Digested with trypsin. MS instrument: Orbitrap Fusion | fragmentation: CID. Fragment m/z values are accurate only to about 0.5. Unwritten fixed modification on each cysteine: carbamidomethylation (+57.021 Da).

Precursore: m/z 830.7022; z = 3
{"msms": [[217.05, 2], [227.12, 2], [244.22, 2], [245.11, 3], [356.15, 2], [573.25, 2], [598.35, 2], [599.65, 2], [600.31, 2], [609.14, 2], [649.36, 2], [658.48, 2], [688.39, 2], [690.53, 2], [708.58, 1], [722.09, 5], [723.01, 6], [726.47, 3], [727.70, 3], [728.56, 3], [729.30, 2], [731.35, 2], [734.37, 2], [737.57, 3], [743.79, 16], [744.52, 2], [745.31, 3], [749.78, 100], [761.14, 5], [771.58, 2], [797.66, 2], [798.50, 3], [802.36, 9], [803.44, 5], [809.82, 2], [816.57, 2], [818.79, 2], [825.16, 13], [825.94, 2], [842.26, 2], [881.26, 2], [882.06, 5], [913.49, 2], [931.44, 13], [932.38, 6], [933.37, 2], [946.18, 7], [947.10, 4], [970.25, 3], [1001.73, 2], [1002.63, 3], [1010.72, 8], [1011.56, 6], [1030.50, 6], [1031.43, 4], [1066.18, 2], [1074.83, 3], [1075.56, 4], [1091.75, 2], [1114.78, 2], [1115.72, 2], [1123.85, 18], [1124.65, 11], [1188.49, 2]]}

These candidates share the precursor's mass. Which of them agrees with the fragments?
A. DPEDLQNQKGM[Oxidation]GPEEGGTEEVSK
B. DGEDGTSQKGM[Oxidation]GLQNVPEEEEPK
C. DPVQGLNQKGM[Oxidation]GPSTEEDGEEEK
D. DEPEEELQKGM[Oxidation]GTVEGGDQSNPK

Pick D, DEPEEELQKGM[Oxidation]GTVEGGDQSNPK. Matched b and y ions stand at 3 for A, 4 for B, 2 for C and 20 for D.

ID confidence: 0.99
Assignments: 749.78 is y21+++, 1123.85 is y21++ or b21++, 743.79 is y21-H2O+++ or y21-NH3+++, 931.44 is y9, 802.36 is y8, 1010.72 is y19++, 946.18 is y18++, 932.38 is y9 M+1, 1030.50 is y10, 761.14 is y15++, 803.44 is y8 M+1, 1031.43 is y10 M+1, 745.31 is y7, 245.11 is b2, 600.31 is b5, 217.05 is a2, 729.30 is b6, 244.22 is y2, 1188.49 is y12